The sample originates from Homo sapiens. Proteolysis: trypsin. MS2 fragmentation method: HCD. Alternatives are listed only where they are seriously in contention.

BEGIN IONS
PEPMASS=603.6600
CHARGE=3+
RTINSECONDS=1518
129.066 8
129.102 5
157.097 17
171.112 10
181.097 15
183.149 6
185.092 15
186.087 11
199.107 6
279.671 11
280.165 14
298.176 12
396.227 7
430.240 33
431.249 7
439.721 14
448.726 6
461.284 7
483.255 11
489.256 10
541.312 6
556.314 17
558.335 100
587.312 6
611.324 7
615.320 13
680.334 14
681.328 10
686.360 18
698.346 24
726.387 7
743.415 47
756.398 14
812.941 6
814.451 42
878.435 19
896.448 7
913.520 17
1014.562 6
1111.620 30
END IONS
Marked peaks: no ion series assigned
Best candidate: not identified
Precursor neutral mass: 1807.958 Da